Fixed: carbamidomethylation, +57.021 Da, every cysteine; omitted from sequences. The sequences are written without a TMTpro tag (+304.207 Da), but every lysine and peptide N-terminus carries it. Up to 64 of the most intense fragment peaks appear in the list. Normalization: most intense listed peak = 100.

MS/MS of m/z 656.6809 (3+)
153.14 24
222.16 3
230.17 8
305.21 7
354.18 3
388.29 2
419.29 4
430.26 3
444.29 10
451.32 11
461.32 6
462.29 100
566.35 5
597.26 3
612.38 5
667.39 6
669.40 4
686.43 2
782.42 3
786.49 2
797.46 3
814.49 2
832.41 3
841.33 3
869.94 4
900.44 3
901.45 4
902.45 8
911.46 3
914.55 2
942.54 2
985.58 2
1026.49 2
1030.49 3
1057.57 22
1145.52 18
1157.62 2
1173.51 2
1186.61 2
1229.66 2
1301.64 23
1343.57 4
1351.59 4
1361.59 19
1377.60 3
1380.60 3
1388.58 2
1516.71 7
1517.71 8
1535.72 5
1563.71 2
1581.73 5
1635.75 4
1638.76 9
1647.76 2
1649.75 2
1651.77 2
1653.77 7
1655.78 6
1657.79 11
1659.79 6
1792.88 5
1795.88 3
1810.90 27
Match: RPAGQQDEDTDK (0.99)
Chemical formula: C69[13C]14H136N20[15N]4O30 | Precursor error: +0.2 ppm | Intensity explained: 27% | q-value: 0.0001 | From protein: V-type proton ATPase subunit a (Tcirg1, Q91W06) | Protein positions: 669-680 | Measured neutral mass: 1967.021 Da | Stretches of unproven order: P2-G4
Ions assigned:
- b9, 1301.64
- b7, 1057.57
- y1, 451.32
- b11, 1517.71
- whole tag, 305.21
- y3, 667.39
- b1, 461.32
- b3-NH3, 612.38
- y2, 566.35
- b4-NH3, 669.40
- y4, 782.42
- internal PAGQQD, 597.26
- b5-NH3, 797.46
- internal PAGQ, 354.18
- y5, 911.46
- b4, 686.43
- b5, 814.49
- b8, 1186.61
- b6, 942.54
- a6, 914.55
- a5, 786.49
- y6, 1026.49

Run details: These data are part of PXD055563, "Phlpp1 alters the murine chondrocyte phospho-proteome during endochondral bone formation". Sampled organism(s): Mus musculus. Conditions of this sample: material: chondrocytes; extract: total protein (unenriched); fraction: 04. Peptides were generated by digestion with trypsin. The measurements were made on Orbitrap Fusion Lumos.